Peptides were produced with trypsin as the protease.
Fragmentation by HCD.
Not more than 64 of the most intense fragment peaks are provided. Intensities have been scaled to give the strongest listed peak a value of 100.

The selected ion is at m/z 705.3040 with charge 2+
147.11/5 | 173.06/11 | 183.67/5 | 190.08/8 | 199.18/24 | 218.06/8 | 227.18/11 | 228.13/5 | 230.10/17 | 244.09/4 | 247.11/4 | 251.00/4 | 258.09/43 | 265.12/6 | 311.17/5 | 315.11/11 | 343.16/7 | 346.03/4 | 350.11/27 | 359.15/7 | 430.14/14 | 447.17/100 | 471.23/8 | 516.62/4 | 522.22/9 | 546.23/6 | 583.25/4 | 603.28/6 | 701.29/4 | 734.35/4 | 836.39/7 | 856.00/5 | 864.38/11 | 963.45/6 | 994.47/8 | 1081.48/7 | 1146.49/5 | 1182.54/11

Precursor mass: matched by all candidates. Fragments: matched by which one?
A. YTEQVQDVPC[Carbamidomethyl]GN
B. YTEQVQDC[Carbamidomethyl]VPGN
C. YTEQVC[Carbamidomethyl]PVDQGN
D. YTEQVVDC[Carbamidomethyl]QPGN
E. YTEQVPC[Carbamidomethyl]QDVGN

(A)
Per candidate, the matched b and y ions number 8 for A, 5 for B, 3 for C, 3 for D and 3 for E.

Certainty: firm
Fragment matches:
173.06 → y2-NH3
190.08 → y2
218.06 → int. C[Carbamidomethyl]G
228.13 → int. QV
230.10 → int. PC[Carbamidomethyl]-CO
244.09 → int. QD
247.11 → b2-H2O
258.09 → int. PC[Carbamidomethyl]
265.12 → b2
315.11 → int. PC[Carbamidomethyl]G
343.16 → int. VQD
350.11 → y3
359.15 → int. TEQ
430.14 → y4-NH3
447.17 → y4
522.22 → b4
546.23 → y5
603.28 → b5-H2O
864.38 → b7
963.45 → b8